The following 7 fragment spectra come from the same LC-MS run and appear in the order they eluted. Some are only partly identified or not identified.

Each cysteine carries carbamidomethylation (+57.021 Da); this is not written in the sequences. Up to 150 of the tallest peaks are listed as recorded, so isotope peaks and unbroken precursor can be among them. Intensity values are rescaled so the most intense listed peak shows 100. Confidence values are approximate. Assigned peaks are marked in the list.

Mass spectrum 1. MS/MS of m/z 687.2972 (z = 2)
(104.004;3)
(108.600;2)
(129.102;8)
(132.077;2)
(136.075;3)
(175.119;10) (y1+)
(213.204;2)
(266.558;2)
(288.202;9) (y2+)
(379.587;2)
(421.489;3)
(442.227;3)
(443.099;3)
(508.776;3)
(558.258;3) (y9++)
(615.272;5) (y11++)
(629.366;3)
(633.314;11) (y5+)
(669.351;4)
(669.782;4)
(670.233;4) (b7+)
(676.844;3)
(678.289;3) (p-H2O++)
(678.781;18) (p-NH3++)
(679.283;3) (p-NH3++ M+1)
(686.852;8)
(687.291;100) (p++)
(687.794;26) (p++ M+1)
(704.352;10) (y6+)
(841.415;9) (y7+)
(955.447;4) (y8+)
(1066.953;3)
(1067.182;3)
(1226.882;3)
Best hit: SGGGCNHASEELR (confidence 0.99)
Explained intensity: 76%

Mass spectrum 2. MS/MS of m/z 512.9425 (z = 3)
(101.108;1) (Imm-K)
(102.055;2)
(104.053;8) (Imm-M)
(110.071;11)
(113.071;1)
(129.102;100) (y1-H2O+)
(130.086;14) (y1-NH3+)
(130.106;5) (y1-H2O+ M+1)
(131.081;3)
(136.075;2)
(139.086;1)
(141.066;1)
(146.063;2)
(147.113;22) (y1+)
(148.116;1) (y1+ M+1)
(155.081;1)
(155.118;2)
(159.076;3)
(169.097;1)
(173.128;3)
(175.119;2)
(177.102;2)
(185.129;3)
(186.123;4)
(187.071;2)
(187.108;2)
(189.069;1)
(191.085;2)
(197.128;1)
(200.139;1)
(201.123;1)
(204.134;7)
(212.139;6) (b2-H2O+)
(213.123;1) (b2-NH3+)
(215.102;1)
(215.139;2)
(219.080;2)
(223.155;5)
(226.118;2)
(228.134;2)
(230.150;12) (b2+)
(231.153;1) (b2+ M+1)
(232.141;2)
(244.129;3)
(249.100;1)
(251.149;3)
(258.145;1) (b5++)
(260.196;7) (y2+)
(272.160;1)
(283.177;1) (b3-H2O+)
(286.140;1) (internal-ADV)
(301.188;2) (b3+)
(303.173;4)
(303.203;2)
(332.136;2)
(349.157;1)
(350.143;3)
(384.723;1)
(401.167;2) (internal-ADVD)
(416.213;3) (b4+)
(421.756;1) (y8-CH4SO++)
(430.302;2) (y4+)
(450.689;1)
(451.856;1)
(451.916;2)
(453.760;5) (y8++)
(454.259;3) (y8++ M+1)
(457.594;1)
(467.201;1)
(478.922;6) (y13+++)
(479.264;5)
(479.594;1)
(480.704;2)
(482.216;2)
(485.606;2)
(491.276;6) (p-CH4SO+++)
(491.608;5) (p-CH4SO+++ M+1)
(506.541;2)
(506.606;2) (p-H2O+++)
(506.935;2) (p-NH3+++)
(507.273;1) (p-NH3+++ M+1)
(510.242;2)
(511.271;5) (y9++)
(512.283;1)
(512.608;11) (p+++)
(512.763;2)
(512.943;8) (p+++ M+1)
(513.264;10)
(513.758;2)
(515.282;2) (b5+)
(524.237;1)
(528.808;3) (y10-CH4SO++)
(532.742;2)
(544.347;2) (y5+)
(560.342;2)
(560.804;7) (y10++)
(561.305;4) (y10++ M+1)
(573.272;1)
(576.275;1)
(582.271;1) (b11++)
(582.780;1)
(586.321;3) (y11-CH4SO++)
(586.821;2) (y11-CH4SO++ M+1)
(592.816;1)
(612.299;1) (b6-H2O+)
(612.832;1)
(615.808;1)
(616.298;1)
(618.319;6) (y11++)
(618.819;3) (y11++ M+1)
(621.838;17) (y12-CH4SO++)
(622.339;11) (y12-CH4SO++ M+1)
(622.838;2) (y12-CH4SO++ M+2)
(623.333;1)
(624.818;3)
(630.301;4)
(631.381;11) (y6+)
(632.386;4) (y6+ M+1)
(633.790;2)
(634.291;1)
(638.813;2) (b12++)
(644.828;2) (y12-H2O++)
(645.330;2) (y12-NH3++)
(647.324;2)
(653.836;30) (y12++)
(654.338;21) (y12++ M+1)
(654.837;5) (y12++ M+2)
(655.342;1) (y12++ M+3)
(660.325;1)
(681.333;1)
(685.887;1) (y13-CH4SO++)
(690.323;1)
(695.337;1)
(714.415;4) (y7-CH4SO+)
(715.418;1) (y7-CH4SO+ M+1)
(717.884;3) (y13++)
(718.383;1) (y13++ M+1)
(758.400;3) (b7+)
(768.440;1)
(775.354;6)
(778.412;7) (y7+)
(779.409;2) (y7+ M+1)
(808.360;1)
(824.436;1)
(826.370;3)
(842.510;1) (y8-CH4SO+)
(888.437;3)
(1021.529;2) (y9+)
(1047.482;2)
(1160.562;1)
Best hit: TKADVDKM(ox)SNGLIK picked at isotope +1 (confidence 0.99)
Explained intensity: 69%

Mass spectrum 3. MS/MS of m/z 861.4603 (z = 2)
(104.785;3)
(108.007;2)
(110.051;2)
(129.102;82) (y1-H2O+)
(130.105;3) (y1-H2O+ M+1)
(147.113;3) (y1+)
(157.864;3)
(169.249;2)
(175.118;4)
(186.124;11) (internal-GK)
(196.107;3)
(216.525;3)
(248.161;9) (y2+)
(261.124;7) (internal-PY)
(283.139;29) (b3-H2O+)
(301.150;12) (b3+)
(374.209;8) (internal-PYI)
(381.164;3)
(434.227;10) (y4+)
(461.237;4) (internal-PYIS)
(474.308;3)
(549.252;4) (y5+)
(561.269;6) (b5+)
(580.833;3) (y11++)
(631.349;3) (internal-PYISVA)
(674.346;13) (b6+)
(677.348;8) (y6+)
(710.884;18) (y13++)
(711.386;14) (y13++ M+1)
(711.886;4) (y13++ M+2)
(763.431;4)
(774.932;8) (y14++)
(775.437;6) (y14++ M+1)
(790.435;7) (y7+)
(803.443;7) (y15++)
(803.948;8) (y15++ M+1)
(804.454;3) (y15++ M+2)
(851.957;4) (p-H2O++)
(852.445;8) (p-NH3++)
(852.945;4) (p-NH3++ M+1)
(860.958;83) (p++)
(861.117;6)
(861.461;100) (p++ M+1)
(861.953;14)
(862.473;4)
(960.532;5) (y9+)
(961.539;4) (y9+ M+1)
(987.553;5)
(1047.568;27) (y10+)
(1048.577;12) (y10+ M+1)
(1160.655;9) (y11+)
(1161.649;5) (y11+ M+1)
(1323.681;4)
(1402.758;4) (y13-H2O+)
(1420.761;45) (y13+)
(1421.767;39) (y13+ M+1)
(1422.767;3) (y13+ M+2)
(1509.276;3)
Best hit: DGKPYISVAIKDGETK picked at isotope +1 (confidence 0.99)
Explained intensity: 90%

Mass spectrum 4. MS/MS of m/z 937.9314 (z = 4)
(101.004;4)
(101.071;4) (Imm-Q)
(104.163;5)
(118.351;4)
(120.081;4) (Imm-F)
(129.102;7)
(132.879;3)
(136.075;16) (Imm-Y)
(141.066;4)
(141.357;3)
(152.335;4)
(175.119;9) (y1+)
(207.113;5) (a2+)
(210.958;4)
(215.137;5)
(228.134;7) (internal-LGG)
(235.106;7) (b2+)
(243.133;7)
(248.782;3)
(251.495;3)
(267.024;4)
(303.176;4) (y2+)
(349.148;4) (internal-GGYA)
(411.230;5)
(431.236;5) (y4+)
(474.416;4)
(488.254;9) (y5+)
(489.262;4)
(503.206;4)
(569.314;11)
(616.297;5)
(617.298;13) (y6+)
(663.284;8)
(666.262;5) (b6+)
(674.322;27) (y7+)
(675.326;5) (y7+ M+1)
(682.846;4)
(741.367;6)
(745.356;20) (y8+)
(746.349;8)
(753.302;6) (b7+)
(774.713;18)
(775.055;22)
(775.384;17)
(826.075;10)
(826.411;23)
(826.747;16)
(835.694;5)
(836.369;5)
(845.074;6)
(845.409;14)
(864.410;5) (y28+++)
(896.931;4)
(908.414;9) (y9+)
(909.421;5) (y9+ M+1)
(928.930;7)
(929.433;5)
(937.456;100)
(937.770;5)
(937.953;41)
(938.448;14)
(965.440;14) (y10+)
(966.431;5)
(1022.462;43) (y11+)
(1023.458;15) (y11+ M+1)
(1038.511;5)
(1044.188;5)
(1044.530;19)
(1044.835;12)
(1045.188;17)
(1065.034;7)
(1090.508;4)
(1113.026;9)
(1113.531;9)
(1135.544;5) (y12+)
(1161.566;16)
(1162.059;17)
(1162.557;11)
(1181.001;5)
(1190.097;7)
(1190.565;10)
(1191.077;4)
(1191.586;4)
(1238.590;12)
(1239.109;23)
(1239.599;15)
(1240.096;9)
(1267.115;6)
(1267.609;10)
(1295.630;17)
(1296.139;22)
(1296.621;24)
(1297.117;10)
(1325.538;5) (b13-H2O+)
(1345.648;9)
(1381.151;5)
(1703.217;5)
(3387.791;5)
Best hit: SFSSQESPYGSSVPN(deam)AKPSEAGTGTSALGGYAGEGGAQR picked at isotope +1 (confidence 0.75); or SFSSQESPYGSSVPNAKPSEAGTGTSALGGYAGEGGAQR picked at isotope +2 (confidence 0.15)
The 1 Da shift has two readings: isotope or deamidation.

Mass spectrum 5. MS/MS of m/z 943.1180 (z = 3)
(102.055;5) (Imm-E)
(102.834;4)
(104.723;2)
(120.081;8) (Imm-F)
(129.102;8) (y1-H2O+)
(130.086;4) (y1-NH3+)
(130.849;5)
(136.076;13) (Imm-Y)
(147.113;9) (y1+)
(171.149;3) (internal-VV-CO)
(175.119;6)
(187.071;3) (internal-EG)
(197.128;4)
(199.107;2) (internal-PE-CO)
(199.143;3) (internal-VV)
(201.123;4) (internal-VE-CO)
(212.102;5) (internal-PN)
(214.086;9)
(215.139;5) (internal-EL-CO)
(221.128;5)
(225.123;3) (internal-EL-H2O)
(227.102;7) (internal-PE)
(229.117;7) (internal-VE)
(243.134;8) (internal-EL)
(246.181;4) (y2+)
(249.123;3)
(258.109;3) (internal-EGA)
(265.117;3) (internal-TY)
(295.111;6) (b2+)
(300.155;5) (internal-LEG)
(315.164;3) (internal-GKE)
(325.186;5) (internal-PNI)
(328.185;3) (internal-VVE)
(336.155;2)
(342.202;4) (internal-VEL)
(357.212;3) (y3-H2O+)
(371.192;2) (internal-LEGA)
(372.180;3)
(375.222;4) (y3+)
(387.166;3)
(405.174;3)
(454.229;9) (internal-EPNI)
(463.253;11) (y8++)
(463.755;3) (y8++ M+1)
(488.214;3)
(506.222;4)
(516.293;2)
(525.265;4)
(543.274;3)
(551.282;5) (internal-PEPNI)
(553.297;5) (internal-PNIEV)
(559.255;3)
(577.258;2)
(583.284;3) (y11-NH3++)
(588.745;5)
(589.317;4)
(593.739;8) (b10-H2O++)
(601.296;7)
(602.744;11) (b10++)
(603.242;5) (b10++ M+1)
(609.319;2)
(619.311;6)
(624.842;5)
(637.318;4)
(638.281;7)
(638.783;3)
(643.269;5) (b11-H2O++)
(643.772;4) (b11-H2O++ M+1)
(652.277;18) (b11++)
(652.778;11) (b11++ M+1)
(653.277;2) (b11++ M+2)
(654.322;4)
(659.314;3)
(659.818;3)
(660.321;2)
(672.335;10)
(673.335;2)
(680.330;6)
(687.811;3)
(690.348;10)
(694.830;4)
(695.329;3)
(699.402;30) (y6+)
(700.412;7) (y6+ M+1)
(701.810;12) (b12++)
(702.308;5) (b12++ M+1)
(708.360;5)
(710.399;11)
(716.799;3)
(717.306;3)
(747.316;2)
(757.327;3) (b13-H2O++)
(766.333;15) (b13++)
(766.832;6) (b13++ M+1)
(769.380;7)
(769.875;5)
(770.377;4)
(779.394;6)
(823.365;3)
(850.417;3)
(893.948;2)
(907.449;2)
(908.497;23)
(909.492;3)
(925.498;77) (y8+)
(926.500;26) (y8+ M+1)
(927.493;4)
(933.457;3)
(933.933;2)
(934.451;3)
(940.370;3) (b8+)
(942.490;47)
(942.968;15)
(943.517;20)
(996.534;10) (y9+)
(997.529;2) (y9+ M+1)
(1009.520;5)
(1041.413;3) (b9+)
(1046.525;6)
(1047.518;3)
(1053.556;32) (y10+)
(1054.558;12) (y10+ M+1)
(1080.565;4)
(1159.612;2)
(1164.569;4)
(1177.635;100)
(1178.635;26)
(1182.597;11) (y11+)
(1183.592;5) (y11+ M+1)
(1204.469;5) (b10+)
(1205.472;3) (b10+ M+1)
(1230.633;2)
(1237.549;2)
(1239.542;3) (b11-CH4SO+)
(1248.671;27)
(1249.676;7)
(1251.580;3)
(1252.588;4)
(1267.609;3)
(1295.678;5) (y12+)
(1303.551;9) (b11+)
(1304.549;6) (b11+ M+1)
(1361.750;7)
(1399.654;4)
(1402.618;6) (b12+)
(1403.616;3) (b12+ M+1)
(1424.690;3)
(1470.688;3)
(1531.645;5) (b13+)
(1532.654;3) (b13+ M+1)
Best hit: FM(ox)SDGKEETYVVELEGAPEPNIEVK picked at isotope +1 (confidence 0.99)
Explained intensity: 50%

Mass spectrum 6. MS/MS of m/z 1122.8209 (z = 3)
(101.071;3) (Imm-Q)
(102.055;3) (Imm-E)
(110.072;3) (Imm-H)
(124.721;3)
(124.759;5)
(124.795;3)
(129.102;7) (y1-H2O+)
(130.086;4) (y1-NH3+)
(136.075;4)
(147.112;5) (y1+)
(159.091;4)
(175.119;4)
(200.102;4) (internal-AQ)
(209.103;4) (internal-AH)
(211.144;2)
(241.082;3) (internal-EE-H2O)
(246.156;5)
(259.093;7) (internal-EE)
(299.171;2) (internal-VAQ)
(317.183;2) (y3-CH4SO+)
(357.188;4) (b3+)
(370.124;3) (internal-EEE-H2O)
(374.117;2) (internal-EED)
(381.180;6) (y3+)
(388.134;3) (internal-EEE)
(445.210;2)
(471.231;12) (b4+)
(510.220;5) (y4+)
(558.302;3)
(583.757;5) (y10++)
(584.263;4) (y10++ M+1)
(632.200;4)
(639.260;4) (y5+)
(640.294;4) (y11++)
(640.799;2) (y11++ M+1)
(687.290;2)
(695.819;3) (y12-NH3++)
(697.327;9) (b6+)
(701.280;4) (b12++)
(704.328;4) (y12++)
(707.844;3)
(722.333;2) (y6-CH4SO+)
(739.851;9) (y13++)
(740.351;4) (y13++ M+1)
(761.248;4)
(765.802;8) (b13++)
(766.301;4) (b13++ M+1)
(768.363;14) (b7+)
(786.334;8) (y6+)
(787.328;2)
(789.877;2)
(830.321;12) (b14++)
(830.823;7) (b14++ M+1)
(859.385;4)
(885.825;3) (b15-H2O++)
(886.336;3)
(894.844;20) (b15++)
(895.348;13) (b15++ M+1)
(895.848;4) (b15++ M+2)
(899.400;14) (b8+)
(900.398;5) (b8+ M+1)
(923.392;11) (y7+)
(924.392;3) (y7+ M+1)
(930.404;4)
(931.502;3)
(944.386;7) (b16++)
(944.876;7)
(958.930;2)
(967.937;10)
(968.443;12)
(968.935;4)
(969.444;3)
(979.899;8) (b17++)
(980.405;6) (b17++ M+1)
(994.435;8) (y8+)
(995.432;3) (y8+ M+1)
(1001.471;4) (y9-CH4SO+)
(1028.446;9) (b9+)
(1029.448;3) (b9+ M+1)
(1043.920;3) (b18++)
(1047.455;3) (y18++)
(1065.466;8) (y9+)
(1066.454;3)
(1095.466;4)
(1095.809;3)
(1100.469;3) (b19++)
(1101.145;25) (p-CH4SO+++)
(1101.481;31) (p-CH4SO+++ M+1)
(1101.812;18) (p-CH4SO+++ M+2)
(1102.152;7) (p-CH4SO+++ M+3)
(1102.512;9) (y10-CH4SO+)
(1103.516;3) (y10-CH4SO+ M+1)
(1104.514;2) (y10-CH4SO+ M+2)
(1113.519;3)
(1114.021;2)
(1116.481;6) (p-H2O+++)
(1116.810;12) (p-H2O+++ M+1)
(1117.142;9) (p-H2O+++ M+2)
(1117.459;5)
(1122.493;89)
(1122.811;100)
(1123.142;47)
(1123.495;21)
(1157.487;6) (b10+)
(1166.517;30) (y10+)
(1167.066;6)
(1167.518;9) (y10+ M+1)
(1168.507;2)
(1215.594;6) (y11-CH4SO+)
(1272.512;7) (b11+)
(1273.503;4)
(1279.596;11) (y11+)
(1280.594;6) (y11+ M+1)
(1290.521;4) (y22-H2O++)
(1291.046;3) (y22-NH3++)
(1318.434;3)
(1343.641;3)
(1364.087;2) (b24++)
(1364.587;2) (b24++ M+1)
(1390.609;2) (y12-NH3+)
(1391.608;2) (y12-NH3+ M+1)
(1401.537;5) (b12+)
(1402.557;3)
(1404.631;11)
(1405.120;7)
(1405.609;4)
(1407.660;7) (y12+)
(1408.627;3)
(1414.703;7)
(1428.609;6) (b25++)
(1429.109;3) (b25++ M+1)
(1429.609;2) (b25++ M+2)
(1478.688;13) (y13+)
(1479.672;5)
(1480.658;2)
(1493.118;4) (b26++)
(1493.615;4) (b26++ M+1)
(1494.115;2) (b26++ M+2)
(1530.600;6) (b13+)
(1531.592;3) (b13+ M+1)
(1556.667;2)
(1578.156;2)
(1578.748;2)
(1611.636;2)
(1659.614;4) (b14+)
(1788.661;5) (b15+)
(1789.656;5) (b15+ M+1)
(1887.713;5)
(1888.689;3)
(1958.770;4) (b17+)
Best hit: RAENPEAMEEDEEEEVAQITAAHFEESM(ox)K picked at isotope +1 (confidence 0.99)
Explained intensity: 57%

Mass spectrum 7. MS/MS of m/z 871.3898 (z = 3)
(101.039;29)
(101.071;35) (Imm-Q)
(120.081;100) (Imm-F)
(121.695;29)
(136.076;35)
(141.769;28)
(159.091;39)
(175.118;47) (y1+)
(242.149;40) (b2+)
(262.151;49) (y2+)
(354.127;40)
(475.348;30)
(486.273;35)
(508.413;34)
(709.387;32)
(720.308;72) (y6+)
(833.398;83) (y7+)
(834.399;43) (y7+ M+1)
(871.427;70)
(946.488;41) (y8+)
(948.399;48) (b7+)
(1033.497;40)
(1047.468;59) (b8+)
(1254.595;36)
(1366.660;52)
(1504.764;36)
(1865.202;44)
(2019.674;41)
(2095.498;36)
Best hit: LQFHDCFVQGCDASILLDDDSR picked at isotope +1 (confidence 0.90)
Explained intensity: 47%

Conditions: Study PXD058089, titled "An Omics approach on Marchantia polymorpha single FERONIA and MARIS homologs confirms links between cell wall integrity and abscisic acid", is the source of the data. The material is from Marchantia polymorpha. Recorded for this sample: run type: fraction series; material: thallus with rhizoids; pooled conditions: Tak-1, Tak-2, Mpfer-1, Mpmri-1; extract: strong cation exchange fractionation; fraction: SCX fraction 8. Proteolysis: trypsin. Acquired on Q Exactive Plus with HCD.